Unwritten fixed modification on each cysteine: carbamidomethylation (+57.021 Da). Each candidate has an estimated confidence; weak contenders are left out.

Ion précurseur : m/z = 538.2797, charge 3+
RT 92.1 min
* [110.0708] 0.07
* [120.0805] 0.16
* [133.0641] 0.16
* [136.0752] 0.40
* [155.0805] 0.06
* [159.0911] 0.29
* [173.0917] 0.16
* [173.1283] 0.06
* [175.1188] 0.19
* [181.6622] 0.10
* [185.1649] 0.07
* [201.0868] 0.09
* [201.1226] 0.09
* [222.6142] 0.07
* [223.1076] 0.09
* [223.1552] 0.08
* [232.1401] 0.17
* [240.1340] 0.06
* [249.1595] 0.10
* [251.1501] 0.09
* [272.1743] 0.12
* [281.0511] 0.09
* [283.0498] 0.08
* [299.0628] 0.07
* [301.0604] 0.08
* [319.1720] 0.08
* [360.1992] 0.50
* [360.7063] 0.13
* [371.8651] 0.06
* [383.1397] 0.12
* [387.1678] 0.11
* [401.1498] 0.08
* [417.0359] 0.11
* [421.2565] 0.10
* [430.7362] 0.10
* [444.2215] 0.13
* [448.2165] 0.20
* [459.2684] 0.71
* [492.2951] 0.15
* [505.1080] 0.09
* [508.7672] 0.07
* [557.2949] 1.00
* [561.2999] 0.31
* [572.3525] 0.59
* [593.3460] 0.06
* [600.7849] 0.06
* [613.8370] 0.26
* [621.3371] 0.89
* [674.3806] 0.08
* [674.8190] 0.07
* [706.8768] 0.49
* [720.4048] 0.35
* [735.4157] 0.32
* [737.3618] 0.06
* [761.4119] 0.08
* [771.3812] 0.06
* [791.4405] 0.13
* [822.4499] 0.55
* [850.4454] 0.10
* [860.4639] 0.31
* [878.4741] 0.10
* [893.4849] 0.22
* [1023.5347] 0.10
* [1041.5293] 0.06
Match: AEWLPAWEEGLRR (prob. 0.99)
Modified residues: none
Elemental formula: C74H109N21O20
Calculated mass: 1611.8158 Da
Mass error: +0.9 ppm
Backbone bonds with an ion: 5 of 12
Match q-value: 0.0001
Taxon: Mycobacterium tuberculosis
Precursor neutral mass: 1611.817 Da
Annotation:
y9++: 557.29
y11++: 706.88
W immonium: 159.09
y10++: 613.84
y1: 175.12
a2: 173.09
b3: 387.17
b2: 201.09
y8++: 508.77

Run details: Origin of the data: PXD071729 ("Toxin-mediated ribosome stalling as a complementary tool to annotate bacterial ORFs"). Derived from Mycobacterium tuberculosis H37Rv. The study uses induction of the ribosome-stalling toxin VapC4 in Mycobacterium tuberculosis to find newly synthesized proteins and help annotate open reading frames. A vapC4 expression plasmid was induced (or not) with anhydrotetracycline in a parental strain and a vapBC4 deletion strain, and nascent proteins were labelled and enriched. Proteolysis was carried out with trypsin. MS instrument: Orbitrap Eclipse.